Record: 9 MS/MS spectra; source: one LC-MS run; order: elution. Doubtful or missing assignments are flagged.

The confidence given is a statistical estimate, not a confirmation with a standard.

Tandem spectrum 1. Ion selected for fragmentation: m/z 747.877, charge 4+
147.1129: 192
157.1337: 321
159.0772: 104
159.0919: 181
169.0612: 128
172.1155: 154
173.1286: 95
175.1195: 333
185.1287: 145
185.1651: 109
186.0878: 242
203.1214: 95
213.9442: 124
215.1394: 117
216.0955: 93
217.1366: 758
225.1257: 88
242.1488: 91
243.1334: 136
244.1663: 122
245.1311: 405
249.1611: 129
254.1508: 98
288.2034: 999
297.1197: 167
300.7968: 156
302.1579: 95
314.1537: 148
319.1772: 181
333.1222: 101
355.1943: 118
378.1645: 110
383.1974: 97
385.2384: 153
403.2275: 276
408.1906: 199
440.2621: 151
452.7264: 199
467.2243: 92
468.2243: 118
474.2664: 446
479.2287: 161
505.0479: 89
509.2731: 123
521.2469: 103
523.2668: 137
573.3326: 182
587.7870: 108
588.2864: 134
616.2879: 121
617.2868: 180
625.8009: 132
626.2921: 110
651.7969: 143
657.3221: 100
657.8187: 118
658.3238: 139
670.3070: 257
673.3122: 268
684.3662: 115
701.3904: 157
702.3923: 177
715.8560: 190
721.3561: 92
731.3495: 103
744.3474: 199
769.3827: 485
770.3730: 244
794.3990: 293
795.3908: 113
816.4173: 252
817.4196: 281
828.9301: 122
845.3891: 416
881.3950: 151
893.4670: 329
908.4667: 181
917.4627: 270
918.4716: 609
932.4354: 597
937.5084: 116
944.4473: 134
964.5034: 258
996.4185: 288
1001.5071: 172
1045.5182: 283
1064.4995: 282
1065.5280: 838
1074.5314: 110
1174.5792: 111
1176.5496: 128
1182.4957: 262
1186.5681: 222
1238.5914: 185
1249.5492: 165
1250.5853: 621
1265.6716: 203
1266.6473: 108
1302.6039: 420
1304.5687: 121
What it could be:
1. ALND[Dehydrated]HHVYLEGTLLKPNM[Oxidation]VTAGHAC[Carbamidomethyl]TK, probability 80%
What each peak is: y1 147.11; a2 157.13; b2 185.13; internal AC[Carbamidomethyl]T 333.12; y3 408.19; y4 479.23; b9(2+) 523.27; b10(2+) 587.79; b10(2+) 13C 588.29; y5 616.29; y12(2+) 651.80; b12-H2O(2+) 657.82; b12-H2O(2+) 13C 658.32; b6 670.31; y6 673.31; y13(2+) 715.86; y7 744.35; b7 769.38; y15(2+) 828.93; y8 845.39; b8 932.44; y9 944.45; b9 1045.52; b10 1174.58; y12-CH4SO 1238.59; y12 1302.60

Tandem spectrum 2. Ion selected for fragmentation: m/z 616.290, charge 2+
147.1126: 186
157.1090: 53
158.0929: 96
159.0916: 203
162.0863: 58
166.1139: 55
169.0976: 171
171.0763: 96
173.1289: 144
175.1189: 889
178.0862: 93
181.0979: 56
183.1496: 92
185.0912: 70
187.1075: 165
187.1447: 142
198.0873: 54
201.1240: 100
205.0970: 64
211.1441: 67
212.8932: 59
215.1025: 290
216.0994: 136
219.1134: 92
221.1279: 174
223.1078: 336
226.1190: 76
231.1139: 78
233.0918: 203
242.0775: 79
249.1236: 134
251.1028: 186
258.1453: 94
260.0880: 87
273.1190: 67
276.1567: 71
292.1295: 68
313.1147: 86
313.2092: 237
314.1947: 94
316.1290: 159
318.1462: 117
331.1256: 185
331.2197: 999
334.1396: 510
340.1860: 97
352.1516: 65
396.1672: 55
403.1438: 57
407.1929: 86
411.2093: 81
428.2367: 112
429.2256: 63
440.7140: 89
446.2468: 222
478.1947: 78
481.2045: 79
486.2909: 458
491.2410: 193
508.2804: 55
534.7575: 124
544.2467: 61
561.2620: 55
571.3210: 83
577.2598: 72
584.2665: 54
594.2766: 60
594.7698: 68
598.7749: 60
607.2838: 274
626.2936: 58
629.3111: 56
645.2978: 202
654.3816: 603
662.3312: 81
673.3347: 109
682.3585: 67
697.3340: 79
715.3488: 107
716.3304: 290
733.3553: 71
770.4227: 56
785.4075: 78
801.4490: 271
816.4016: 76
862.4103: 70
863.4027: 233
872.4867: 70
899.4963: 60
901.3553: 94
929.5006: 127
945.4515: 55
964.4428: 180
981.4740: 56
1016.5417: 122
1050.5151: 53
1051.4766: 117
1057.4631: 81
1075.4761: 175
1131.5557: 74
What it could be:
1. YSTFATDDRR, probability 99%
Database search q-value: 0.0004
Protein: Enoyl-CoA hydratase, mitochondrial (Echs1, P14604)
What each peak is: y1-H2O 157.11; y1-NH3 158.09; y1 175.12; internal FA 219.11; internal TF-CO 221.13; a2 223.11; internal TF-H2O 231.11; b2-H2O 233.09; internal TF 249.12; b2 251.10; y2-H2O 313.21; y2-NH3 314.19; y2 331.22; b3-H2O 334.14; b3 352.15; internal ATDD 403.14; internal STFA 407.19; y3-H2O 428.24; y7(2+) 440.71; y3 446.25; b4-H2O 481.20; y8(2+) 491.24; y9(2+) 534.76; y4-NH3 544.25; precursor-H2O(2+) 607.28; y5-NH3 645.30; y6-H2O 715.35; y6-NH3 716.33; y6 733.36; y7-H2O 862.41; y7-NH3 863.40; b8 901.36; y8-NH3 964.44; y8 981.47; y9-NH3 1051.48; b9 1057.46

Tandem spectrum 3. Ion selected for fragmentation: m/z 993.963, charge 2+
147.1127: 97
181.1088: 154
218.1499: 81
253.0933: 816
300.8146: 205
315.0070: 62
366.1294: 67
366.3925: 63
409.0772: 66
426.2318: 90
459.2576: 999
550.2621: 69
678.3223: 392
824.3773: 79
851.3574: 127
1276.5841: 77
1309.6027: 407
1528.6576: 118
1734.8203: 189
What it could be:
1. HDPSLQPW[Oxidation]SVSYDPGSAK, probability 35%
2. HDPSLQP[Oxidation]WSVSYDPGSAK, probability 5%
These differ only in where the modification sits.
What each peak is for the leading candidate: y1 147.11; y2 218.15; b2 253.09; internal SYD 366.13; internal PSLQ 426.23; y5 459.26; b5 550.26; b6 678.32; y8 824.38; y12 1309.60; b13 1528.66; y16 1734.82

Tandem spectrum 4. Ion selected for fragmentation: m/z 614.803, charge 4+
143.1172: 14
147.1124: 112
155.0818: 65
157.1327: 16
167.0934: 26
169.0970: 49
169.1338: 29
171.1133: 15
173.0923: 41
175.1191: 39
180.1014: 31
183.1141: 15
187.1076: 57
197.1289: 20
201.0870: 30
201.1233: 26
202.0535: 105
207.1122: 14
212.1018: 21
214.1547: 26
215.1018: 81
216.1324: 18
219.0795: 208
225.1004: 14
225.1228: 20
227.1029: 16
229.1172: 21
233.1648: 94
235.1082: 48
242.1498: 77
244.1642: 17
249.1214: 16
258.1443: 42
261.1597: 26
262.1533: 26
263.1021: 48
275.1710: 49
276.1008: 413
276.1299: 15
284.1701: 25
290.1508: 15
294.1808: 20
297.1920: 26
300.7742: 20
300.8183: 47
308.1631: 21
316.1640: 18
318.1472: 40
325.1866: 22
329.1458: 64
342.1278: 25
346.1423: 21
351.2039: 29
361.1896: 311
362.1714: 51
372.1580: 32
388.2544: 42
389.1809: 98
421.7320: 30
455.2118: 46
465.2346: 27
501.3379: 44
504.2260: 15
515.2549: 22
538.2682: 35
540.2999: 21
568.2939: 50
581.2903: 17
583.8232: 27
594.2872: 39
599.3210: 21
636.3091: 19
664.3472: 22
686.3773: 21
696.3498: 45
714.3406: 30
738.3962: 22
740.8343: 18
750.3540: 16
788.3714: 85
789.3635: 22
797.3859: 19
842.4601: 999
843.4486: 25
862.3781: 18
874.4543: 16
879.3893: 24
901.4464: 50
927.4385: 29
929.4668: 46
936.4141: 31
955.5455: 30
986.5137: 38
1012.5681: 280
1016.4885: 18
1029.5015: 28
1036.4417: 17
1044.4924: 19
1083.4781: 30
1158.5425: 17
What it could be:
1. VDFLQLM[Oxidation]LNAHNN[Deamidated]SKDEVSHK, probability 85%
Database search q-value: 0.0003
Protein: Cytochrome P450 3A2 (Cyp3a2, P05183)
What each peak is: y1 147.11; a2 187.11; b2 215.10; y2 284.17; b3 362.17; y8(2+) 465.23; y5 599.32; y6 714.34; y13(2+) 740.83; y14-H2O(2+) 788.37; y14(2+) 797.39; y15-NH3(2+) 862.38; y16(2+) 927.44; y8 929.47; y9 1044.49; y10 1158.54

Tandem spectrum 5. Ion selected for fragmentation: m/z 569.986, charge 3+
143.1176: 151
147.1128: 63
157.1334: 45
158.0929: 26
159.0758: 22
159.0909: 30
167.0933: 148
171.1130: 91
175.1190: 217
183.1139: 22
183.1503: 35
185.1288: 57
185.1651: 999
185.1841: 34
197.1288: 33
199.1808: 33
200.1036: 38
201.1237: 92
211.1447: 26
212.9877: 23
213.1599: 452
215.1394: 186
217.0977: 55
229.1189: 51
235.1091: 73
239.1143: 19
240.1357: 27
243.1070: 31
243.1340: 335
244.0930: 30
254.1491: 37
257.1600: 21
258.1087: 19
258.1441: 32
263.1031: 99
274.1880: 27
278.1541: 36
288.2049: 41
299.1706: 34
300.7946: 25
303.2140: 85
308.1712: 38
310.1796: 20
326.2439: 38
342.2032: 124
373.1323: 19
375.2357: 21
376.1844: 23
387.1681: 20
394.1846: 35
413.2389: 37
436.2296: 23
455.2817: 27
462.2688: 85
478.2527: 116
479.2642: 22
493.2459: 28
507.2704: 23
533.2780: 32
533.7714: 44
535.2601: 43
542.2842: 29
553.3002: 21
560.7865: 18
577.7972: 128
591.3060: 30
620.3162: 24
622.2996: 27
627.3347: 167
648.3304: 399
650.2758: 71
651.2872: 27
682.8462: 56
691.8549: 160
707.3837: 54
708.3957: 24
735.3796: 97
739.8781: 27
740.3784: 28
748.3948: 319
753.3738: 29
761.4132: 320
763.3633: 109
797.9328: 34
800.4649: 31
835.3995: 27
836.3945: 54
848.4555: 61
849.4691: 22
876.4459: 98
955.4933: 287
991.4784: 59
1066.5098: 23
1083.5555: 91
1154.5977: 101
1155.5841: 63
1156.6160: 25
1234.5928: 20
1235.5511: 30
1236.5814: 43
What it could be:
1. LVLEVAQH[Carbamidomethyl]LGESTVR, probability 90%
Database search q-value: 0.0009
What each peak is: internal VA-CO 143.12; y1-NH3 158.09; internal VA 171.11; y1 175.12; internal TV-H2O 183.11; a2 185.17; internal AQ 200.10; internal TV 201.12; b2 213.16; internal LE-CO 215.14; internal EV 229.12; internal LE 243.13; y2-NH3 257.16; y2 274.19; internal VAQ 299.17; internal H[Carbamidomethyl]L 308.17; b3 326.24; internal VLE 342.20; y3 375.24; internal AQH[Carbamidomethyl] 394.18; internal LEVA 413.24; internal QH[Carbamidomethyl]L 436.23; b4 455.28; y4 462.27; y8(2+) 478.25; internal AQH[Carbamidomethyl]L 507.27; y9-H2O(2+) 533.28; y9-NH3(2+) 533.77; y9(2+) 542.28; y10(2+) 577.80; y5 591.31; y11(2+) 627.33; y6 648.33; y12-H2O(2+) 682.85; y12(2+) 691.85; y13-NH3(2+) 739.88; y13-NH3(2+) 13C 740.38; y13(2+) 748.39; y7 761.41; y14(2+) 797.93; y8 955.49; y9 1083.56; y10 1154.60

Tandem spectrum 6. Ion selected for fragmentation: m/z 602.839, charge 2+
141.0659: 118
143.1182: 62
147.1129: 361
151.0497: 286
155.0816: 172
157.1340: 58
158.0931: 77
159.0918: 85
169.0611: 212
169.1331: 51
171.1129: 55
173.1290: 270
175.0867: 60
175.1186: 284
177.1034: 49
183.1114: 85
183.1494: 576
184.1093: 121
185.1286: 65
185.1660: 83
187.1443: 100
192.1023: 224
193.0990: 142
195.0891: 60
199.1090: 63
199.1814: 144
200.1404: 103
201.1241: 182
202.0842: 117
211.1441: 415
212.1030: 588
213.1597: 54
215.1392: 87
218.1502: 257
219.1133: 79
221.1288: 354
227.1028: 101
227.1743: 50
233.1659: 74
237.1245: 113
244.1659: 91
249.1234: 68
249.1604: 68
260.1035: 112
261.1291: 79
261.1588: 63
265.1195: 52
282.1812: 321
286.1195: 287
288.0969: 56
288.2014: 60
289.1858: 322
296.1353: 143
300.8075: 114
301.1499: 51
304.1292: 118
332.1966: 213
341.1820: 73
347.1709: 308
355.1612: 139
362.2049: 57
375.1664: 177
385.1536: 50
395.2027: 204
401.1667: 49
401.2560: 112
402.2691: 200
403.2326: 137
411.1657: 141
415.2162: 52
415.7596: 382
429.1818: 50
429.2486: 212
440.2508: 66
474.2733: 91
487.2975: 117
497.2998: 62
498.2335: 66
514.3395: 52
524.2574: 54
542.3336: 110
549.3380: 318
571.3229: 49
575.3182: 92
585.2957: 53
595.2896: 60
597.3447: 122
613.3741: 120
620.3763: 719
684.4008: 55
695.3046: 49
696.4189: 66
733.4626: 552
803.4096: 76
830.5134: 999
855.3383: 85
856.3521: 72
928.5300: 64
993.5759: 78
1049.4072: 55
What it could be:
1. AT[Dehydrated]GYPLAFIAAK, probability 85%
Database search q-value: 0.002
Protein: Carbamoyl-phosphate synthase [ammonia], mitochondrial (Cps1, P07756)
What each peak is: y1 147.11; b2 155.08; a3 184.11; y2-H2O 200.14; y2-NH3 201.12; b3 212.10; y2 218.15; internal PLA 282.18; internal T[Dehydrated]GY-H2O 286.12; y3 289.19; internal T[Dehydrated]GY 304.13; internal LAF 332.20; a4 347.17; b4 375.17; y4 402.27; internal AFIA 403.23; y8(2+) 415.76; internal PLAF 429.25; internal PLAFI 542.33; y5 549.34; internal PLAFIA 613.37; y6 620.38; y7 733.46; b8 803.41; y8 830.51; y9 993.58

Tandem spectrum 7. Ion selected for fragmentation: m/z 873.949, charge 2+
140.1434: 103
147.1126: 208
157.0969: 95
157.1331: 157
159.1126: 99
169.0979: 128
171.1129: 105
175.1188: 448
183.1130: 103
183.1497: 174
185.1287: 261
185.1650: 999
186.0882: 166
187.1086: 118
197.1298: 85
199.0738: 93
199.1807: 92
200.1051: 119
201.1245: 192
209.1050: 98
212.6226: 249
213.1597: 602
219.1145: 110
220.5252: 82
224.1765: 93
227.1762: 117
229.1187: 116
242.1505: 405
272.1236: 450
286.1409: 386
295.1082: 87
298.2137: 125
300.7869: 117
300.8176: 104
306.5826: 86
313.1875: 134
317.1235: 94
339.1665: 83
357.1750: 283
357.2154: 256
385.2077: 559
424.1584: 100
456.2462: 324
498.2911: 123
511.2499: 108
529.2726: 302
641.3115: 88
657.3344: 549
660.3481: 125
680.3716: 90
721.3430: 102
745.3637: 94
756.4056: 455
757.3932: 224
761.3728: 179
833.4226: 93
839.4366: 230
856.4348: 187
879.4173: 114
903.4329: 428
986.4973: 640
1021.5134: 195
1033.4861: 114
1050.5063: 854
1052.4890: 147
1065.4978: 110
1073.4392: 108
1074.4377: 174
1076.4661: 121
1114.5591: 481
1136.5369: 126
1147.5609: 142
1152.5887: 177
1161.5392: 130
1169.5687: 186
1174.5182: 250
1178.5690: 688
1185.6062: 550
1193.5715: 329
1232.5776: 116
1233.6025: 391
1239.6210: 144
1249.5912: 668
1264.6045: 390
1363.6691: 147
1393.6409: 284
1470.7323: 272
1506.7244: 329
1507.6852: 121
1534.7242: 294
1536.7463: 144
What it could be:
1. IVGDLAQFM[Oxidation]VQN[Ammonia-loss]GLSR, probability 65%
What each peak is: y1 175.12; a2 185.17; b2 213.16; internal VGD 272.12; internal GDL 286.14; internal LAQ 313.19; internal GDLA 357.18; a4 357.22; b4 385.21; b5 498.29; y5 529.27; y6 657.33; b7-NH3 680.37; y7 756.41; y8-CH4SO 839.44; y8 903.43; y9-NH3 1033.49; y9 1050.51; y10-CH4SO 1114.56; y10-NH3 1161.54; y10 1178.57; y11-CH4SO 1185.61; y11-NH3 1232.58; y11 1249.59; y14-CH4SO 1470.73; y14 1534.72

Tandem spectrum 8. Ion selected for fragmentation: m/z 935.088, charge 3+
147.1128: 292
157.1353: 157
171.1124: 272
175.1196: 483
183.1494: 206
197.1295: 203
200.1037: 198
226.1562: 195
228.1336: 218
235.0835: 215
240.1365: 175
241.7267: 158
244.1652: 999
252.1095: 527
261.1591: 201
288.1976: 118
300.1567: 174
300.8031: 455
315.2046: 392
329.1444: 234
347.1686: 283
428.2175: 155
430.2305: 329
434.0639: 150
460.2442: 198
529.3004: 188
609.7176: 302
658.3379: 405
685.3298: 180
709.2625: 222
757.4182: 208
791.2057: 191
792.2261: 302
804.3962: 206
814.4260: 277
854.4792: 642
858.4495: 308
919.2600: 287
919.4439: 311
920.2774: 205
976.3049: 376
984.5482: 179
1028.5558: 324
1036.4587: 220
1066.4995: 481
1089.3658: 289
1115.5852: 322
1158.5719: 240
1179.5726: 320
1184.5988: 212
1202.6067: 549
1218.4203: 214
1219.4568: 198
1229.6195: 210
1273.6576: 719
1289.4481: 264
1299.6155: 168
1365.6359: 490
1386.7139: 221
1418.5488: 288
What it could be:
1. NHEEEVQGLEAQIASSGLTVEVDAPK with an iron(III) ion in place of three protons (+52.911 Da); the site is not settled, probability 90%
Protein: Keratin, type I cytoskeletal 18 (Krt18, Q5BJY9)
What each peak is: y1 147.11; internal GL 171.11; internal AQ 200.10; y2-H2O 226.16; internal VQ 228.13; b2-NH3 235.08; y2 244.17; b2 252.11; internal GLE 300.16; y3 315.20; internal EAQ 329.14; y4 430.23; b3 434.06; y5 529.30; b10(2+) 609.72; y6 658.34; b12(2+) 709.26; y7 757.42; b6 791.21; y8 858.45; b7 919.26; b8 976.30; y10 1028.56; b9 1089.37; y11 1115.59; y12-H2O 1184.60; y12 1202.61; b10 1218.42; y13 1273.66; b11 1289.45

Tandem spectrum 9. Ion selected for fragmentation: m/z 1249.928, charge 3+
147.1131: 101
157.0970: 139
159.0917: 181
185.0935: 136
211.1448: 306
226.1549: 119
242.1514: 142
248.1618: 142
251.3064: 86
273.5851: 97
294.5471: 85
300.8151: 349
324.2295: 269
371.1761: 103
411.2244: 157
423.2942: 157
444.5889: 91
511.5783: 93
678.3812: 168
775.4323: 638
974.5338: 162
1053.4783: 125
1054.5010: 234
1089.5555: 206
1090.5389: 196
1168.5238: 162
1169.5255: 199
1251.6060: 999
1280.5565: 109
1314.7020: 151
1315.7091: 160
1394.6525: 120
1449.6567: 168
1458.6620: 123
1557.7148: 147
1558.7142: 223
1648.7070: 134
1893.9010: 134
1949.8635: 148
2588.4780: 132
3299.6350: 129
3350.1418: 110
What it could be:
1. SPWSM[Oxidation]DENLMHISYEAGILENPKN[Deamidated]QAPPGLYTK, probability 90%
Protein: Argininosuccinate synthase (Ass1, P09034)
What each peak is: y1 147.11; a2 157.10; Imm-W 159.09; b2 185.09; internal AGI 242.15; y2 248.16; b3 371.18; y3 411.22; y6 678.38; y7 775.43; y9 974.53; y10 1089.56; y12 1314.70; y12 13C 1315.71

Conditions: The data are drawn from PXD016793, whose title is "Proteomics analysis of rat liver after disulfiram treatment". Sampled organism(s): Rattus norvegicus. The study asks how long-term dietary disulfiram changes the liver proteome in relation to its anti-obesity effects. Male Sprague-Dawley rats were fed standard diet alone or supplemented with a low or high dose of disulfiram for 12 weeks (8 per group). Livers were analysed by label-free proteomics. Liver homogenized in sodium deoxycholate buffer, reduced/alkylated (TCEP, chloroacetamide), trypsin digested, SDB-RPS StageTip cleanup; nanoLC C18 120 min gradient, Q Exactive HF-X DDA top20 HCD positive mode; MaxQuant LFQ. Conditions of this sample: strain: Sprague-Dawley; material: liver; treatment: none (standard diet alone); dose: 0 mg/kg body weight; medium: standard diet; time: 12 weeks. Digestion: trypsin. Fragmentation was carried out by HCD.